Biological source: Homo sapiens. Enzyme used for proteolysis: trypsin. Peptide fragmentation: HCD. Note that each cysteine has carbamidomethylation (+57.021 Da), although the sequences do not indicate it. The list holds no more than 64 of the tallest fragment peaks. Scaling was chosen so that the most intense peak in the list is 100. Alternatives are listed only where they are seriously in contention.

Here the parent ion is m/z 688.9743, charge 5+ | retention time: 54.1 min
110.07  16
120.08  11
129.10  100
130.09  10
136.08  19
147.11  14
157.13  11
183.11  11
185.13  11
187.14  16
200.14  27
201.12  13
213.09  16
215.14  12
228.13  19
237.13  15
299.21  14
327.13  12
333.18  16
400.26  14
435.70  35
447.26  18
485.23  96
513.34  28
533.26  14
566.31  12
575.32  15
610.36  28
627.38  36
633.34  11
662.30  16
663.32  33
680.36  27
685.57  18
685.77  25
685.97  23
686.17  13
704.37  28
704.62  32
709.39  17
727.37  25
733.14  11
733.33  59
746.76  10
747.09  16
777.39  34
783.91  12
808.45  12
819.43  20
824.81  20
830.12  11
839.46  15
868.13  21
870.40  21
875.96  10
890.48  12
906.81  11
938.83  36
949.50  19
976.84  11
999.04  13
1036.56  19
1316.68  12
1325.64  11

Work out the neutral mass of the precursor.
With 1.00728 as the proton mass, (m/z − 1.00728) × 5 = 3439.835 Da.

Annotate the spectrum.
- immonium H, 110.07
- immonium F, 120.08
- y1-H2O, 129.10
- y1-NH3, 130.09
- immonium Y, 136.08
- y1, 147.11
- internal-LA-CO, 157.13
- b2-NH3, 183.11
- internal-LA, 185.13
- internal-TL-CO, 187.14
- b2, 200.14
- internal-VT, 201.12
- internal-PD, 213.09
- internal-TL, 215.14
- internal-LN, 228.13
- internal-VH, 237.13
- b3, 299.21
- internal-NPD, 327.13
- y3, 333.18
- b4, 400.26
- y8++, 435.70
- y9++, 485.23
- b5, 513.34
- y5, 533.26
- b6-NH3, 610.36
- b6, 627.38
- y17+++, 633.34
- y6, 662.30
- y12++, 663.32
- precursor-NH3^5, 685.57
- precursor-NH3^5 isotope, 685.77
- precursor-NH3^5 2nd isotope, 685.97
- precursor-NH3^5 3rd isotope, 686.17
- y13++, 727.37
- y7, 733.33
- y20+++, 746.76
- y20+++ isotope, 747.09
- y14++, 783.91
- y15++, 819.43
- b22+++, 824.81
- y22+++, 830.12
- b8, 839.46
- y23+++, 868.13
- y8, 870.40
- y16++, 875.96
- y25+++, 938.83
- y17++, 949.50
- y26+++, 976.84
- y18++, 999.04
- b12, 1316.68
- y12, 1325.64

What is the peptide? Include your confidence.
KAVTLNPDNSYIKVFLALKLQDVHAEAEGEK (0.99)

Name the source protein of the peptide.
Interferon-induced protein with tetratricopeptide repeats 5 (IFIT5, Q13325), residues 206 to 236.